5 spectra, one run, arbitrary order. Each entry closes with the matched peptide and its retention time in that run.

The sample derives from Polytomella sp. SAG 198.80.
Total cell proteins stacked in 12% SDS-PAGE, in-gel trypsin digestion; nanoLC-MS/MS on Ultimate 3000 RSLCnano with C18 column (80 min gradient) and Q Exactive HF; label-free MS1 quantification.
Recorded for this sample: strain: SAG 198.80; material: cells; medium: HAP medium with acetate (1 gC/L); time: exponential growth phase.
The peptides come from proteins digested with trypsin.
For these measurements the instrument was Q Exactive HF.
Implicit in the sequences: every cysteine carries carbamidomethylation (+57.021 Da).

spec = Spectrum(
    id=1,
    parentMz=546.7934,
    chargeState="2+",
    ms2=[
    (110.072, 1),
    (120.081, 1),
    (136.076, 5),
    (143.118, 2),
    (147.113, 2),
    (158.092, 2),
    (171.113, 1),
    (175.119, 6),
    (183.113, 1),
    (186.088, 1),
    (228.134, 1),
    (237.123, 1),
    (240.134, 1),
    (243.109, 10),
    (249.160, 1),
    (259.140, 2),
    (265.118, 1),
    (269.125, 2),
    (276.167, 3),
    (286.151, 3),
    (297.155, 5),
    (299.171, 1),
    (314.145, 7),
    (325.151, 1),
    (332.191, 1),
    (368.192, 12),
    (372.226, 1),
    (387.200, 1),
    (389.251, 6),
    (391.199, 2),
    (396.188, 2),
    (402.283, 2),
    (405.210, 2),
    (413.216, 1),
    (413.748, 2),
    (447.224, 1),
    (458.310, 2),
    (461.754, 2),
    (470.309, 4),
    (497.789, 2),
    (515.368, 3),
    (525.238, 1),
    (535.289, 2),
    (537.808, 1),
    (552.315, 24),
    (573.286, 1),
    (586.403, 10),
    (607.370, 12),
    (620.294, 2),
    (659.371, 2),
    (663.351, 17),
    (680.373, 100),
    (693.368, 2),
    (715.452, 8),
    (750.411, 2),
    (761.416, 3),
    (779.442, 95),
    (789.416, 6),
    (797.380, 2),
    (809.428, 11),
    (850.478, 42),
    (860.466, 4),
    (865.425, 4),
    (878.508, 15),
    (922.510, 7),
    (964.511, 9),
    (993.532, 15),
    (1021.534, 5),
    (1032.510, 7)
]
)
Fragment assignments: imm(Y) 136.076 | y1-NH3+ 158.092 | y1+ 175.119 | int NA 186.088 | int VQ 228.134 | b3+ 243.109 | y2-NH3+ 259.140 | y2+ 276.167 | a4+ 286.151 | int AVQ 299.171 | b4+ 314.145 | y3-NH3+ 372.226 | y3+ 389.251 | int VQY 391.199 | b5-NH3+ 396.188 | int QYI 405.210 | b5+ 413.216 | y4-NH3+ 535.289 | y4+ 552.315 | y5-NH3+ 663.351 | y5+ 680.373 | y6+ 779.442 | y7+ 850.478 | y9+ 1021.534
Potential peptides: {"AGNAVQYITR": "99%"}
Looks chimeric with: GILSDHPVVR (2+, m/z 546.81): b2+ 171.113 | y4+ 470.309 | y5+ 607.370 | y7+ 809.428 | y8+ 922.510
tR = 15.4 min

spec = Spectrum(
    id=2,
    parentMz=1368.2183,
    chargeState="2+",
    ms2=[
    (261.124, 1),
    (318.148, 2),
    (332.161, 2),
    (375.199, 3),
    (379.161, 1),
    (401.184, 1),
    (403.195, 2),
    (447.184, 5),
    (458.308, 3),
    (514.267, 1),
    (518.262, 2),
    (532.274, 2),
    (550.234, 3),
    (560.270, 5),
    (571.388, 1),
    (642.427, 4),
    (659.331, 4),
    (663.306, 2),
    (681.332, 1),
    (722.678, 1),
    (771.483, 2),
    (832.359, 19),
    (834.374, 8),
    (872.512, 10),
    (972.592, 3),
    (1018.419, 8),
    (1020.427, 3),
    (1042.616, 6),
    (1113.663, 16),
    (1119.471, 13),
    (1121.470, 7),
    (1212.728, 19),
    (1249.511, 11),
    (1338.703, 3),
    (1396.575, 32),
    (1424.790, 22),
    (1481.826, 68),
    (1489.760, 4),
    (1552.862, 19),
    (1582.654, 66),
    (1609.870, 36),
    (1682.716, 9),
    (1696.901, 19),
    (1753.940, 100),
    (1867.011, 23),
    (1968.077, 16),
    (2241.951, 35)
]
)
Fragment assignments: int M(ox)L 261.124 | b3+ 318.148 | int AM(ox)L 332.161 | y4+ 458.308 | b5+ 518.262 | y5+ 571.388 | y6+ 642.427 | b6-H2O+ 663.306 | b6+ 681.332 | y7+ 771.483 | y8+ 872.512 | y10+ 1042.616 | y11+ 1113.663 | y12+ 1212.728 | y14+ 1424.790 | y15+ 1481.826 | y16+ 1552.862 | y17+ 1609.870 | y18+ 1696.901 | y19+ 1753.940 | y20+ 1867.011 | y21+ 1968.077
Potential peptides: {"VAM(ox)LSYSTLGSGAGPDVAAVTEAIAIVR": "99%"}
tR = 60.2 min

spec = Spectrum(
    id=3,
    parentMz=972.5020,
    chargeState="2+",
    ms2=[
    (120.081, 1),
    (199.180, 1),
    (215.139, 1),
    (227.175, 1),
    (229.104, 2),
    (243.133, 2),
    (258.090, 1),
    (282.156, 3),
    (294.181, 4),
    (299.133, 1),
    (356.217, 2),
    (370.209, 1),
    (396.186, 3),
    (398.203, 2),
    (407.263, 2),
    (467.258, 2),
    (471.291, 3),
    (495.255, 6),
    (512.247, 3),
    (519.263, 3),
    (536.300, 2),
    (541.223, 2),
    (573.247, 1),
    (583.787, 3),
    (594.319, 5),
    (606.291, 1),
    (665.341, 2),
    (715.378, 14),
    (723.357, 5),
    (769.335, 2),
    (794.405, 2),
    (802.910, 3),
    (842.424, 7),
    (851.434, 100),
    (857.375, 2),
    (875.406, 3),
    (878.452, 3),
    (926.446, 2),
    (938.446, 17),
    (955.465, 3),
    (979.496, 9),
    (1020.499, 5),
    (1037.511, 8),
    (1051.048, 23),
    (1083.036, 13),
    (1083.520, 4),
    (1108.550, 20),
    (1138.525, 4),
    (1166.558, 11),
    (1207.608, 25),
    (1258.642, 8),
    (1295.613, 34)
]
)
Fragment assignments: imm(F) 120.081 | a2+ 215.139 | b2+ 243.133 | y2+ 294.181 | int PSN 299.133 | int PPSN 396.186 | int PSNV 398.203 | y3+ 407.263 | int PPSNV 495.255 | y4+ 536.300 | int PPSNVV 594.319 | y5+ 665.341 | y14-NH3++ 794.405 | y14++ 802.910 | y15-H2O++ 842.424 | y15++ 851.434 | y7+ 878.452 | y8+ 979.496 | y9+ 1108.550 | y10+ 1207.608
Potential peptides: {"IEPPSNVVETNVEELFK": "99%"}
tR = 54.2 min

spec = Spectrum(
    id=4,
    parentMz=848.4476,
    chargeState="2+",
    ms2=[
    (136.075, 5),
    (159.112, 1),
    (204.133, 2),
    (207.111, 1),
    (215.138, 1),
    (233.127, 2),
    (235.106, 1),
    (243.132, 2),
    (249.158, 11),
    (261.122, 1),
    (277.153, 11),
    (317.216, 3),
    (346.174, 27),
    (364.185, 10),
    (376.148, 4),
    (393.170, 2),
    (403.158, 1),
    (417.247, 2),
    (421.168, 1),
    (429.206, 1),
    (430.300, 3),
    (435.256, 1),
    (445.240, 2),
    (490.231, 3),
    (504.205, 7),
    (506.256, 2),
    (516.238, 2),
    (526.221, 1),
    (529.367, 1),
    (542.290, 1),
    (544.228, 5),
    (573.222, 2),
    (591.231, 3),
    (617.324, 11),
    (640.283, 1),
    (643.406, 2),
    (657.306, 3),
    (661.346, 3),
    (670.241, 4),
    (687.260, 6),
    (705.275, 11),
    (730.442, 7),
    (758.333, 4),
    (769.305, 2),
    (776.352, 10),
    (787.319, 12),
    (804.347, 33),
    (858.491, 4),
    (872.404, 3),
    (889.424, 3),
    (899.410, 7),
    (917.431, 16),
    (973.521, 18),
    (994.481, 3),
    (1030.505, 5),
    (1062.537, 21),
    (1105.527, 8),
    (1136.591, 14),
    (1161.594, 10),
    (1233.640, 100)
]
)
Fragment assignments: imm(Y) 136.075 | y2+ 204.133 | int PY-CO 233.127 | a2+ 249.158 | int PY 261.122 | b2+ 277.153 | y3+ 317.216 | b3-H2O+ 346.174 | b3+ 364.185 | int PYD 376.148 | int QSNV 429.206 | y4+ 430.300 | b4-H2O+ 445.240 | int PYDQ 504.205 | y5+ 529.367 | b5-H2O+ 542.290 | y11++ 617.324 | y6+ 643.406 | int PYDQSN 705.275 | y7+ 730.442 | y8+ 858.491 | y9+ 973.521 | y10+ 1136.591 | y11+ 1233.640
Potential peptides: {"YLSVPYDQSNVILGK": "99%"}
tR = 36.4 min

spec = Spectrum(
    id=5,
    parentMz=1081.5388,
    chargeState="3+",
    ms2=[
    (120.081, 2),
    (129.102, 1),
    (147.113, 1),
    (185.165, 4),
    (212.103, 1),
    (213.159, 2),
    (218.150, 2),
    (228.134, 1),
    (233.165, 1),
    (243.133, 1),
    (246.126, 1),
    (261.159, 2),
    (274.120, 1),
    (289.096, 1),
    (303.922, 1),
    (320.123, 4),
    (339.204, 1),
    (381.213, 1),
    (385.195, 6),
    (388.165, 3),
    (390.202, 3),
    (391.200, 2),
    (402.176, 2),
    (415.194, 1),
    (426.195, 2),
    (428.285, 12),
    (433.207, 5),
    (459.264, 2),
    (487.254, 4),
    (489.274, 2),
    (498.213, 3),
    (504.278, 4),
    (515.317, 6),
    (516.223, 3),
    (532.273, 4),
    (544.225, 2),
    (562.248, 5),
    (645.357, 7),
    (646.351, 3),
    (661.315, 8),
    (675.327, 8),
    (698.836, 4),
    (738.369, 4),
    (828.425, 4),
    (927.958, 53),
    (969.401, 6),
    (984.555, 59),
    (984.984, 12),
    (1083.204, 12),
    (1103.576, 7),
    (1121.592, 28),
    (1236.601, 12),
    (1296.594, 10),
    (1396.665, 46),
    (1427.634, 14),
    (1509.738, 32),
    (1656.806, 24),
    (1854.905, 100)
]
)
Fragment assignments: imm(F) 120.081 | y1-H2O+ 129.102 | y1+ 147.113 | a2+ 185.165 | int NP 212.103 | b2+ 213.159 | y2+ 218.150 | int VQ 228.134 | int FL-CO 233.165 | int LE 243.133 | int CI-CO 246.126 | int FL 261.159 | int CI 274.120 | int QC 289.096 | int GDF 320.123 | int PQL 339.204 | int VQC 388.165 | int FLE 390.202 | int QCI 402.176 | y4+ 428.285 | int GDFL 433.207 | a5+ 504.278 | y5+ 515.317 | int QCIN 516.223 | b5+ 532.273 | b6+ 645.357 | y6+ 646.351 | y12++ 698.836 | y16++ 927.958 | y9+ 984.555 | y17++ 984.984 | y10+ 1121.592 | y12+ 1396.665 | y13+ 1509.738 | y14+ 1656.806 | y16+ 1854.905
Potential peptides: {"LVGDFLEVQCINPTFICDHPQLMSPLAK": "99%"}
tR = 57.2 min